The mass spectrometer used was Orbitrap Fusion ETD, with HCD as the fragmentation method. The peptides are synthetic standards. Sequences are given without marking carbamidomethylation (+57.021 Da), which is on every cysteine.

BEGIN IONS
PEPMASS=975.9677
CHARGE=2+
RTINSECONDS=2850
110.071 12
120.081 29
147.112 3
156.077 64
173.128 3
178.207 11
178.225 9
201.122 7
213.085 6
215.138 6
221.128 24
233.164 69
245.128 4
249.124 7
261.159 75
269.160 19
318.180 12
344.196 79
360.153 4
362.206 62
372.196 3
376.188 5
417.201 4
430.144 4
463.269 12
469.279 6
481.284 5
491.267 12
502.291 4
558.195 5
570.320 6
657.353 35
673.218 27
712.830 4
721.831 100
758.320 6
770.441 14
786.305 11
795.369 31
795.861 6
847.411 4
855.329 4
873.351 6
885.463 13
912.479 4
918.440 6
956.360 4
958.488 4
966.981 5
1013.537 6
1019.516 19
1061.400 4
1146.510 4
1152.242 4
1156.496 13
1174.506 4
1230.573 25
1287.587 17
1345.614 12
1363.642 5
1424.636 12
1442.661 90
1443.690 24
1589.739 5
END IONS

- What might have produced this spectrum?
  FITFPDGCQDISTSLIH
Estimated confidence: 0.99
Runners-up: none in contention

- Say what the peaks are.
  156.08	y1
269.16	y2
469.28	y4
570.32	y5
657.35	y6
770.44	y7
885.46	y8
1013.54	y9
1230.57	y11
1345.61	y12
1442.66	y13
721.83	y13^2
1589.74	y14
795.37	y14^2
261.16	b2
362.21	b3
1424.64	y13-H2O
712.83	y13-H2O^2
344.20	b3-H2O
491.27	b4-H2O
233.16	a2
173.13	int. IS-CO
201.12	int. IS
213.09	int. PD
215.14	int. IT
221.13	int. TF-CO
245.13	int. FP
249.12	int. TF
360.15	int. FPD
417.20	int. DIST
430.14	int. PDGC
558.20	int. PDGCQ
673.22	int. PDGCQD
110.07	immonium H
120.08	immonium F
795.86	y14^2 isotope